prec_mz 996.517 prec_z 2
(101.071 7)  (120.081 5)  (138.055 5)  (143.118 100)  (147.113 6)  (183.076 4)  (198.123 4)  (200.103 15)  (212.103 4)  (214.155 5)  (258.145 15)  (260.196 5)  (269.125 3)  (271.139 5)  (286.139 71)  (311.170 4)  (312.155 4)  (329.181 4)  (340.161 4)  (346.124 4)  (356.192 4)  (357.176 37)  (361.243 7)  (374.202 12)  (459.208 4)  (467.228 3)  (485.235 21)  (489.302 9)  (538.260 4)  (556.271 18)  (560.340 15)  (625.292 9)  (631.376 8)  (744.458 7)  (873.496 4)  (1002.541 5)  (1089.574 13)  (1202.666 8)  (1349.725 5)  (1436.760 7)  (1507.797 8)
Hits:
1. [Carbamidomethyl]-LDAQASFLSEELAAQTIK | 0.70
Precursor neutral mass: 1991.019 Da
Identified fragments:
ion	m/z
imm(Q)	101.071
imm(F)	120.081
a1	143.118
y1	147.113
int(AQ)	200.103
a2	258.145
y2	260.196
int(AQA)	271.139
b2	286.139
a3	329.181
int(SEE)	346.124
b3	357.176
y3	361.243
int(LSEE)	459.208
b4-H2O	467.228
b4	485.235
y4	489.302
b5-H2O	538.260
b5	556.271
y5	560.340
b6-H2O	625.292
y6	631.376
y7	744.458
y8	873.496
y9	1002.541
y10	1089.574
y11	1202.666
y12	1349.725
y13	1436.760
y14	1507.797

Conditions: The sample under study is from Mus musculus. The study used heparin affinity proteomics to identify heparin-binding proteins in pancreas and plasma of normal mice and mice with caerulein-induced acute pancreatitis. This dataset covers the heparin-bound fraction of plasma from normal mice and mice with acute pancreatitis. The proteins underwent trypsin digestion. Tandem mass spectra were obtained on Q Exactive.